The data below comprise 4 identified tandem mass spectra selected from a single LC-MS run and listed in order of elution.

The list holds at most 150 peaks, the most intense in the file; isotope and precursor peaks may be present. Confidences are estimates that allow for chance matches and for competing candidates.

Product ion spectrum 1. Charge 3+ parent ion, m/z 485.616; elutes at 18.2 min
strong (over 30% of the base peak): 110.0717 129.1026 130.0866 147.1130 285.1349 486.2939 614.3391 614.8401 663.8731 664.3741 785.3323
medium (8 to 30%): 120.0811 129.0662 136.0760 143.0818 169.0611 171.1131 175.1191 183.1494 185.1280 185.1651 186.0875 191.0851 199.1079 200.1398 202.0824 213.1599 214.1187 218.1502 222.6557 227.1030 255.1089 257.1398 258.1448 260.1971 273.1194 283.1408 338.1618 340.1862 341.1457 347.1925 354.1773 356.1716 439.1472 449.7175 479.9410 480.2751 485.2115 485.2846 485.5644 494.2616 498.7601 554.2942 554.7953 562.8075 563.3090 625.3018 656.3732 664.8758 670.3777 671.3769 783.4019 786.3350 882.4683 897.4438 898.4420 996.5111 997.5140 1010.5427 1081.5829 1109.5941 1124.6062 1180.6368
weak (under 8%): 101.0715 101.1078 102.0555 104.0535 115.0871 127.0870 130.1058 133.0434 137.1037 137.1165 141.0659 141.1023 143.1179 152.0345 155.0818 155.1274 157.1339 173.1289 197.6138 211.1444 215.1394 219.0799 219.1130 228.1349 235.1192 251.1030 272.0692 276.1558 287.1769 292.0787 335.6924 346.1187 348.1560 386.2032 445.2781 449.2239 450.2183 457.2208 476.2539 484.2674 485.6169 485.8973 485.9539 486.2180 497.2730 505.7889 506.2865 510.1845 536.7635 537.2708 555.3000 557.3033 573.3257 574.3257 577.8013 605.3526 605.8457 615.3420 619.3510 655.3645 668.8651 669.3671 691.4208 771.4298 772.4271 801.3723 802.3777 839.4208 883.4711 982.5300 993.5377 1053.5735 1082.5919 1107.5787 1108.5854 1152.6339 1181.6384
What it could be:
1. KVGIRETPENLAK	0.98
Modifications: none | Calculated monoisotopic mass: 1453.8253 Da | Cleavages seen: 7 of 12 | Precursor neutral mass: 1453.826 Da
Explained peaks: 101.1078 [a1] | 102.0555 [immonium E] | 129.1026 [y1-H2O] | 130.0866 [y1-NH3] | 130.1058 [y1-H2O M+1] | 147.1130 [y1] | 200.1398 [y2-H2O] | 211.1444 [b2-NH3] | 218.1502 [y2] | 341.1457 [int(PEN)] | 445.2781 [y4] | 479.9410 [prec-NH3+++] | 480.2751 [prec-NH3+++ M+1] | 485.6169 [prec+++] | 485.9539 [prec+++ M+1] | 497.2730 [b9-NH3++] | 505.7889 [b9++] | 506.2865 [b9++ M+1] | 554.2942 [b10-NH3++] | 554.7953 [b10-NH3++ M+1] | 555.3000 [b10-NH3++ M+2] | 562.8075 [b10++] | 563.3090 [b10++ M+1] | 614.3391 [y11++] | 614.8401 [y11++ M+1] | 615.3420 [y11++ M+2] | 619.3510 [b11++] | 655.3645 [y12-NH3++] | 663.8731 [y12++] | 664.3741 [y12++ M+1] | 664.8758 [y12++ M+2] | 772.4271 [y7] | 993.5377 [b9-NH3] | 1107.5787 [b10-NH3] | 1108.5854 [b10-NH3 M+1] | 1124.6062 [b10] | 1152.6339 [y10-H2O]
Likely also present: TPTPPEVTK (2+, m/z 485.27): 199.1079 [b2] | 494.2616 [b5] | 573.3257 [y5] | 670.3777 [y6] | 771.4298 [y7]

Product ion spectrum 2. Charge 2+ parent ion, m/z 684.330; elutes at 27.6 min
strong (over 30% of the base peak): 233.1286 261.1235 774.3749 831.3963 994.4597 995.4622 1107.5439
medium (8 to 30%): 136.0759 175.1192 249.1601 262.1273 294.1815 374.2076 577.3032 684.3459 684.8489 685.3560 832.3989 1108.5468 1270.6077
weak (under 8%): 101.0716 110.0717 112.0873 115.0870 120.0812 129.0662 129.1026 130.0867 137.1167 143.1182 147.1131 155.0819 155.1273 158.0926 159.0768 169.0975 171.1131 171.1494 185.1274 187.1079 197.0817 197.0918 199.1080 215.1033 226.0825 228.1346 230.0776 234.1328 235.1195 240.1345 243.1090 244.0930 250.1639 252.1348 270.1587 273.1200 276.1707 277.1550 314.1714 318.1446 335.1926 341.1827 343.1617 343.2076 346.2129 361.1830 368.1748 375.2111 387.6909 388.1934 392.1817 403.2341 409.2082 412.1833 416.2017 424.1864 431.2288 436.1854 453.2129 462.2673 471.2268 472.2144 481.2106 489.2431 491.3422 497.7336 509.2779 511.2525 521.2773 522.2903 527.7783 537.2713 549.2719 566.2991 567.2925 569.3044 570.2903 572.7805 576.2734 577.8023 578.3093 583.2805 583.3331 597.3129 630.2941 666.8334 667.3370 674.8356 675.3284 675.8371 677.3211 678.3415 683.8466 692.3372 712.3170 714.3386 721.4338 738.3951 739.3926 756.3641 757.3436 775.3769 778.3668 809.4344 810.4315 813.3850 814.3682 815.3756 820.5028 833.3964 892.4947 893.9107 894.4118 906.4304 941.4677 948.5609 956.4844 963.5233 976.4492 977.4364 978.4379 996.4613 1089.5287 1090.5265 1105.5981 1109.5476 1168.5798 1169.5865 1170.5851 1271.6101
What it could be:
1. PYIYGPTSQGER	0.90
Modifications: none | Calculated monoisotopic mass: 1366.6517 Da | Cleavages seen: 10 of 11 | Precursor neutral mass: 1366.645 Da
Explained peaks: 101.0716 [immonium Q] | 112.0873 [immonium R-NH3] | 136.0759 [immonium Y] | 155.0819 [int(GP)] | 158.0926 [y1-NH3] | 171.1131 [int(PT-CO)] | 175.1192 [y1] | 199.1080 [int(PT)] | 233.1286 [a2] | 234.1328 [a2 M+1] | 249.1601 [int(YI-CO)] | 250.1639 [int(YI-CO) M+1] | 261.1235 [b2] | 262.1273 [b2 M+1] | 273.1200 [int(SQG)] | 277.1550 [int(YI)] | 318.1446 [int(YGP)] | 343.1617 [int(GPTS)] | 346.2129 [a3] | 361.1830 [y3] | 374.2076 [b3] | 375.2111 [b3 M+1] | 387.6909 [y7++] | 388.1934 [y7++ M+1] | 416.2017 [y8++] | 431.2288 [int(IYGP)] | 471.2268 [y4-H2O] | 472.2144 [y4-NH3] | 489.2431 [y4] | 497.7336 [y9++] | 509.2779 [a4] | 537.2713 [b4] | 576.2734 [y5] | 675.3284 [prec-H2O++] | 677.3211 [y6] | 756.3641 [y7-H2O] | 757.3436 [y7-NH3] | 774.3749 [y7] | 775.3769 [y7 M+1] | 813.3850 [y8-H2O] | 814.3682 [y8-NH3] | 815.3756 [y8-NH3 M+1] | 831.3963 [y8] | 832.3989 [y8 M+1] | 833.3964 [y8 M+2] | 976.4492 [y9-H2O] | 977.4364 [y9-NH3] | 978.4379 [y9-NH3 M+1] | 994.4597 [y9] | 995.4622 [y9 M+1] | 996.4613 [y9 M+2] | 1089.5287 [y10-H2O] | 1090.5265 [y10-NH3] | 1107.5439 [y10] | 1108.5468 [y10 M+1] | 1109.5476 [y10 M+2] | 1270.6077 [y11] | 1271.6101 [y11 M+1]

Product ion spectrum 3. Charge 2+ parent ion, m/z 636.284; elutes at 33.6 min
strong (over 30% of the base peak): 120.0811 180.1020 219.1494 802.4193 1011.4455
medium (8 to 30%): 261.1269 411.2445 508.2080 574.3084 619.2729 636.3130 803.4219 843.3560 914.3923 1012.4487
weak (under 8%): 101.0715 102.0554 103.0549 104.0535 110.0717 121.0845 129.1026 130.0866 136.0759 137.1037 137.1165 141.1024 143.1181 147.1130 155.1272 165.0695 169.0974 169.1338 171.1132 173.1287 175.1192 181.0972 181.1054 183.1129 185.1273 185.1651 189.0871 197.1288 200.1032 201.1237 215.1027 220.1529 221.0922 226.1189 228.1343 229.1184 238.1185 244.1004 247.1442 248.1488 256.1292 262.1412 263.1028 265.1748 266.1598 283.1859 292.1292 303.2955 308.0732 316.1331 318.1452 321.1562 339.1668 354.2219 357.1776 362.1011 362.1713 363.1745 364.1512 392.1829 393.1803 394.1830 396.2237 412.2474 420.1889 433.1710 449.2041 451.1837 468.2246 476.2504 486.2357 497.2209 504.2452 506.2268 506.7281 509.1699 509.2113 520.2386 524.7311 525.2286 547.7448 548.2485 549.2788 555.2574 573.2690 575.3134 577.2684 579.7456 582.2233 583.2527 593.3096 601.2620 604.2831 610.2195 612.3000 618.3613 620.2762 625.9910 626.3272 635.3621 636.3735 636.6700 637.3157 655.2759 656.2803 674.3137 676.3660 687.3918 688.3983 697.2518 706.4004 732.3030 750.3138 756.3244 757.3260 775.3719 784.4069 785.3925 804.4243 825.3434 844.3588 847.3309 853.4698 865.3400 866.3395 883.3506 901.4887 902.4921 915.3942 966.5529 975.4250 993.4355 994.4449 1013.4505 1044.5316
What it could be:
1. IM[Oxidation]PASTFDMDK	0.99
Modifications: oxidation on M2 | Calculated monoisotopic mass: 1270.5574 Da | Cleavages seen: 10 of 10 | Precursor neutral mass: 1270.553 Da
Explained peaks: 104.0535 [immonium M] | 120.0811 [immonium F] | 121.0845 [immonium F M+1] | 129.1026 [y1-H2O] | 130.0866 [y1-NH3] | 147.1130 [y1] | 197.1288 [b2-CH4SO] | 238.1185 [int(PAS-H2O)] | 256.1292 [int(PAS)] | 261.1269 [b2] | 262.1412 [y2] | 316.1331 [int(M[Oxidation]PA)] | 357.1776 [int(PAST)] | 362.1011 [int(DMD)] | 364.1512 [int(TFD)] | 393.1803 [y3] | 394.1830 [y3 M+1] | 451.1837 [int(STFD)] | 497.2209 [y9-H2O++] | 504.2452 [int(PASTF)] | 506.2268 [y9++] | 506.7281 [y9++ M+1] | 508.2080 [y4] | 509.1699 [int(FDMD)] | 509.2113 [y4 M+1] | 547.7448 [y10-CH4SO++] | 548.2485 [y10-CH4SO++ M+1] | 579.7456 [y10++] | 604.2831 [prec-CH4SO++] | 619.2729 [int(PASTFD)] | 620.2762 [int(PASTFD) M+1] | 655.2759 [y5] | 656.2803 [y5 M+1] | 756.3244 [y6] | 757.3260 [y6 M+1] | 825.3434 [y7-H2O] | 843.3560 [y7] | 844.3588 [y7 M+1] | 914.3923 [y8] | 915.3942 [y8 M+1] | 993.4355 [y9-H2O] | 994.4449 [y9-H2O M+1] | 1011.4455 [y9] | 1012.4487 [y9 M+1] | 1013.4505 [y9 M+2]

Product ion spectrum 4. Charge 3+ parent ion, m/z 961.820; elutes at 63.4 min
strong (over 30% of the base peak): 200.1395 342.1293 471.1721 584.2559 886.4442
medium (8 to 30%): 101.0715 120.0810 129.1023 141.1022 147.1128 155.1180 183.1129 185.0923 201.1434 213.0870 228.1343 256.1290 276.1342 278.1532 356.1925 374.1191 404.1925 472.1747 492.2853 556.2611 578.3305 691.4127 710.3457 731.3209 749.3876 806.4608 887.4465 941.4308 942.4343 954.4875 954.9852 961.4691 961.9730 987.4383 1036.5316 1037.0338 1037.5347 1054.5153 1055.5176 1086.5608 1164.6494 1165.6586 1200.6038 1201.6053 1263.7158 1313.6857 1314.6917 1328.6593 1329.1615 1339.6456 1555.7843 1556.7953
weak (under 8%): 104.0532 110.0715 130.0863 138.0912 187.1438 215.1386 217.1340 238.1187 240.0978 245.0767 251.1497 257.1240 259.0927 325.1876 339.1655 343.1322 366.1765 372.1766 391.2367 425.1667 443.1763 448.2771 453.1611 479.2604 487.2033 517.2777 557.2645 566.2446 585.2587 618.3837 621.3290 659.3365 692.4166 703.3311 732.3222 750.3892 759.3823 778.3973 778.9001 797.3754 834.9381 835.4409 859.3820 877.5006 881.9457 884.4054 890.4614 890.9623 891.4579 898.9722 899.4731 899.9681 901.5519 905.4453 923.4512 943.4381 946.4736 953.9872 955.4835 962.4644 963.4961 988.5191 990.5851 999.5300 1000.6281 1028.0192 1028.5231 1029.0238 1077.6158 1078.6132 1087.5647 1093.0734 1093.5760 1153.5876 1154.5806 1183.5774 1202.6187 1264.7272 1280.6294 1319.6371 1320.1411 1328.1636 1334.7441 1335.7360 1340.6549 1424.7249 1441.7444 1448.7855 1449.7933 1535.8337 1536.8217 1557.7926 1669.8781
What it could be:
1. NLPDEEIFQQLNQLNSLHQETIMK with an M+1 precursor	0.90
Modifications: none | Calculated monoisotopic mass: 2881.4280 Da | Cleavages seen: 19 of 23 | Precursor neutral mass: 2882.438 Da (M+1 peak)
Explained peaks: 101.0715 [immonium Q] | 104.0532 [immonium M] | 110.0715 [immonium H] | 120.0810 [immonium F] | 129.1023 [y1-H2O] | 130.0863 [y1-NH3] | 147.1128 [y1] | 185.0923 [int(PD-CO)] | 187.1438 [int(TI-CO)] | 200.1395 [a2] | 201.1434 [a2 M+1] | 213.0870 [int(PD)] | 215.1386 [int(TI)] | 228.1343 [b2] | 245.0767 [int(DE)] | 251.1497 [int(LH)] | 257.1240 [int(QQ)] | 259.0927 [int(EE)] | 276.1342 [int(FQ)] | 278.1532 [y2] | 325.1876 [b3] | 342.1293 [int(PDE)] | 343.1322 [int(PDE) M+1] | 356.1925 [int(QLN)] | 372.1766 [int(EEI)] | 374.1191 [int(DEE)] | 391.2367 [y3] | 404.1925 [int(FQQ)] | 471.1721 [int(PDEE)] | 472.1747 [int(PDEE) M+1] | 487.2033 [int(DEEI)] | 492.2853 [y4] | 517.2777 [int(IFQQ)] | 584.2559 [int(PDEEI)] | 585.2587 [int(PDEEI) M+1] | 621.3290 [y5] | 731.3209 [int(PDEEIF)] | 732.3222 [int(PDEEIF) M+1] | 749.3876 [y6] | 750.3892 [y6 M+1] | 778.3973 [y13++] | 778.9001 [y13++ M+1] | 834.9381 [y14++] | 835.4409 [y14++ M+1] | 886.4442 [y7] | 887.4465 [y7 M+1] | 890.4614 [y15-NH3++] | 890.9623 [y15-NH3++ M+1] | 891.4579 [y15-NH3++ M+2] | 898.9722 [y15++] | 899.4731 [y15++ M+1] | 899.9681 [y15++ M+2] | 941.4308 [b8-NH3] | 942.4343 [b8-NH3 M+1] | 943.4381 [b8-NH3 M+2] | 953.9872 [y16-H2O++] | 954.4875 [y16-NH3++] | 954.9852 [y16-NH3++ M+1] | 955.4835 [y16-NH3++ M+2] | 999.5300 [y8] | 1028.0192 [y17-NH3++] | 1028.5231 [y17-NH3++ M+1] | 1029.0238 [y17-NH3++ M+2] | 1036.5316 [y17++] | 1037.0338 [y17++ M+1] | 1037.5347 [y17++ M+2] | 1086.5608 [y9] | 1087.5647 [y9 M+1] | 1093.0734 [y18++] | 1093.5760 [y18++ M+1] | 1183.5774 [y10-NH3] | 1200.6038 [y10] | 1201.6053 [y10 M+1] | 1202.6187 [y10 M+2] | 1313.6857 [y11] | 1314.6917 [y11 M+1] | 1319.6371 [y22-NH3++] | 1320.1411 [y22-NH3++ M+1] | 1328.1636 [y22++] | 1328.6593 [y22++ M+1] | 1329.1615 [y22++ M+2] | 1424.7249 [y12-NH3] | 1441.7444 [y12] | 1555.7843 [y13] | 1556.7953 [y13 M+1] | 1557.7926 [y13 M+2]

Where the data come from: The origin of the sample is Homo sapiens. Sample details: strain: HEK293; material: cells; extract: total proteome; method: SILAC labelling; fraction: 12. The proteins were cleaved with trypsin. The spectra were recorded with HCD fragmentation.